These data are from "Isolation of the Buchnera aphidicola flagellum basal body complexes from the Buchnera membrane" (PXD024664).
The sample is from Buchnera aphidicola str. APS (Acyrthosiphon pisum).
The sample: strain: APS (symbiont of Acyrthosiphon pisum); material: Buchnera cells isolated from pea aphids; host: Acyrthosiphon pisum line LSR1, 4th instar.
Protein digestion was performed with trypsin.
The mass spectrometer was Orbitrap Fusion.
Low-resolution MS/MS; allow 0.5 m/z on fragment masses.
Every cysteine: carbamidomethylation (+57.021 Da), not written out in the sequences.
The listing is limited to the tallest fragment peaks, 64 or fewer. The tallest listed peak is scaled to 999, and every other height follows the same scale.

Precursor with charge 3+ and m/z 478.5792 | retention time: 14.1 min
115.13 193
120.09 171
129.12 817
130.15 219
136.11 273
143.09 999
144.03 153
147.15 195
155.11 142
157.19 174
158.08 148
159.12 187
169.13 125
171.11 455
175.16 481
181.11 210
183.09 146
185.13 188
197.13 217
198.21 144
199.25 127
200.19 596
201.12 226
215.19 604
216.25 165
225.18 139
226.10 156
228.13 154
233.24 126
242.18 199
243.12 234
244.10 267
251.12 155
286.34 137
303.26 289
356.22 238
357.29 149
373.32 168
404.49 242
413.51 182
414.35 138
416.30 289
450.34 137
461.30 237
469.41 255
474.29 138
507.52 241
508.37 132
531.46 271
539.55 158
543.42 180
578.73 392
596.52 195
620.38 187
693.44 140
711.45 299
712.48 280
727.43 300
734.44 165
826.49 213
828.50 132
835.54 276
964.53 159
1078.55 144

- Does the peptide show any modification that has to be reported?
  Negative.

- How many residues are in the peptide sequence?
  It has 12 residues.

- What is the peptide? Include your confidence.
  1. IELNETNSETKR (99%)

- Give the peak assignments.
  157.19: y1-H2O; 175.16: y1; 215.19: a2; 225.18: b2-H2O; 243.12: b2; 303.26: y2; 356.22: b3; 596.52: y10^2; 620.38: y5; 734.44: y6; 835.54: y7; 964.53: y8; 1078.55: y9

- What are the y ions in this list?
  y1, y2, y5, y6, y7, y8, y9 and y10.